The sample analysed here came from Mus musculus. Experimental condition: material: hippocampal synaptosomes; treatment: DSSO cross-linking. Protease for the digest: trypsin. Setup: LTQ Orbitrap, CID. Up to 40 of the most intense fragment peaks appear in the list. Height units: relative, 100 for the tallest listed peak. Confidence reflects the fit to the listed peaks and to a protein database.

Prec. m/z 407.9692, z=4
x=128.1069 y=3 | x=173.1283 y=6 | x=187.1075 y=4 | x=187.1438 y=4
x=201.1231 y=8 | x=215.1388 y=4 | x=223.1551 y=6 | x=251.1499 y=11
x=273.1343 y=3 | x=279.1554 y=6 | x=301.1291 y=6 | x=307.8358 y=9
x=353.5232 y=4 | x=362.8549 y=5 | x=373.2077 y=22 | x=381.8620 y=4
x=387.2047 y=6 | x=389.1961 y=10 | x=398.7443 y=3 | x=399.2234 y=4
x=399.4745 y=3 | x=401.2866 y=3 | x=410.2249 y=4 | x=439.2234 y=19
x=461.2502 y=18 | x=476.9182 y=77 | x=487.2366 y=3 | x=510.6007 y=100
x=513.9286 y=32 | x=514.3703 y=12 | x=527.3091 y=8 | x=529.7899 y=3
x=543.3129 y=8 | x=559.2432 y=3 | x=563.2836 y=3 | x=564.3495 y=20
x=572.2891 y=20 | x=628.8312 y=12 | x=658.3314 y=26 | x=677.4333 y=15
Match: VTLPC(cam)HHQLGLPEK
Conf.: 99%
Modified residues: carbamidomethylation on C5; Formula: C72H117N21O20S; Monoisotopic mass: 1627.8504 Da; Error: -1.7 ppm; Explained intensity: 63%; Protein match: CXADR-like membrane protein (Clmp, Q8R373); Species: Mus musculus; Precursor neutral mass: 1627.848 Da; Residues whose order the peaks leave open: P4-C5, H6-Q8, P12-K14
Marked peaks:
173.13 a2
187.11 y3²⁺
187.14 internal-TL-CO
201.12 b2
215.14 internal-TL
362.85 b9³⁺
373.21 y3
381.86 b10³⁺
439.22 y11³⁺
476.92 y12³⁺
487.24 b8²⁺
510.60 y13³⁺
529.79 y9²⁺
543.31 y5
563.28 b10-H2O²⁺
572.29 b10²⁺
628.83 b11²⁺
658.33 y11²⁺